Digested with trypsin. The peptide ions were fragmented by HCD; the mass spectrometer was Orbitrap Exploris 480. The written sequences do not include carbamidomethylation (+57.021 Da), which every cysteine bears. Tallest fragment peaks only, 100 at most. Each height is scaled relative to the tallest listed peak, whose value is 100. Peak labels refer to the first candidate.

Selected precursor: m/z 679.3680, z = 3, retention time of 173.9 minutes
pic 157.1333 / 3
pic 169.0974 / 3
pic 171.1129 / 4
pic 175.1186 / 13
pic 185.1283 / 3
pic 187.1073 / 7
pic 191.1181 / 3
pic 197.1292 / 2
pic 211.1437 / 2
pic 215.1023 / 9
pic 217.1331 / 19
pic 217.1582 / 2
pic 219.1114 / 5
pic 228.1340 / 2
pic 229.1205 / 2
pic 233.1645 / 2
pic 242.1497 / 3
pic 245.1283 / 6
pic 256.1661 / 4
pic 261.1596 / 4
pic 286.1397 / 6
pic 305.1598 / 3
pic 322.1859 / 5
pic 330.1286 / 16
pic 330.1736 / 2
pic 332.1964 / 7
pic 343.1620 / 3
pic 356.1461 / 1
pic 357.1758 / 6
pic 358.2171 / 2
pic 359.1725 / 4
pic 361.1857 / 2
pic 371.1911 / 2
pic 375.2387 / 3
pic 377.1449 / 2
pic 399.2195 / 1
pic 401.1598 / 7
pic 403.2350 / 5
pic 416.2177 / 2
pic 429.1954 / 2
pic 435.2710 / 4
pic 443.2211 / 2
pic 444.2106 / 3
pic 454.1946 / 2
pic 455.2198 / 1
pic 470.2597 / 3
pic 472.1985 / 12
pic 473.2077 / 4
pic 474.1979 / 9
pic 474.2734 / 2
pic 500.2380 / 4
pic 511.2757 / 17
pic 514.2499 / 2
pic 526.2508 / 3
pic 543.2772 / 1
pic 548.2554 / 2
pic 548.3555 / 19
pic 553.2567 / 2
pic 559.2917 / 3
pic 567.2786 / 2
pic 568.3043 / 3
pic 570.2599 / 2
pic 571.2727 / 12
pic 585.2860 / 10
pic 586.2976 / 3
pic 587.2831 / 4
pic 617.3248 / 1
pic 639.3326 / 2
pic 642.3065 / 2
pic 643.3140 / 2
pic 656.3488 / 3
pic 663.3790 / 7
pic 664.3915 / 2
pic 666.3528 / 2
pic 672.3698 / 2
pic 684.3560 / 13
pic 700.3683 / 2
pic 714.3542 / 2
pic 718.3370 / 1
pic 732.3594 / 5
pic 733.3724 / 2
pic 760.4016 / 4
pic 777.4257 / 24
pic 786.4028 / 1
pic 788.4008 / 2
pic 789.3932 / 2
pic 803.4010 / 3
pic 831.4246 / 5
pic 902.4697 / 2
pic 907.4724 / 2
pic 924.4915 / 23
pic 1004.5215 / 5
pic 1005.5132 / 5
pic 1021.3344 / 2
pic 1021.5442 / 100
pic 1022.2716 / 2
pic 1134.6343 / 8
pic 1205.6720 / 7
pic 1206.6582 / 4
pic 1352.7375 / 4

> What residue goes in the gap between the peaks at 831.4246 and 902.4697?
gap=71.0451; residue=alanine (A); residue mass=71.0371

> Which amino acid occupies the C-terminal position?
Arginine (R).

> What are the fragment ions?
{"y1": 175.1186, "y2": 322.1859, "y3": 435.2710, "y4": 548.3555, "y5": 663.3790, "y5 2+": 332.1964, "y6": 777.4257, "y7": 924.4915, "y8": 1021.5442, "y8 2+": 511.2757, "y9": 1134.6343, "y10": 1205.6720, "y11": 1352.7375, "b2": 215.1023, "b3": 330.1286, "b4": 429.1954, "b5": 500.2380, "b6": 571.2727, "b7": 684.3560, "b8": 831.4246, "b9": 902.4697, "y2-NH3": 305.1598, "y6-NH3": 760.4016, "y7-NH3": 907.4724, "y8-NH3": 1004.5215, "b6-H2O": 553.2567, "b7-H2O": 666.3528, "a2": 187.1073, "a6": 543.2772, "int. AL-CO": 157.1333, "int. VA": 171.1129, "int. AL": 185.1283, "int. FA-CO": 191.1181, "int. LP": 211.1437, "int. PF-CO": 217.1331, "int. FA": 219.1114, "int. DL": 229.1205, "int. LF-CO": 233.1645, "int. VAA": 242.1497, "int. PF": 245.1283, "int. AAL": 256.1661, "int. LF": 261.1596, "int. DVA": 286.1397, "int. NDL": 343.1620, "int. DVAA": 357.1758, "int. PFN": 359.1725, "int. FND": 377.1449, "int. AALF": 403.2350, "int. PFND": 474.1979, "int. PFNDL": 587.2831, "int. PFNDLL": 700.3683}

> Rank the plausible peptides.
VDDVAALFALPFNDLLFR
Match probability: 0.99

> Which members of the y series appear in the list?
y1, y2, y3, y4, y5, y6, y7, y8, y9, y10 and y11.

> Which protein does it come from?
Biotin synthase (bioB, Q1LS73), residues 37 to 54.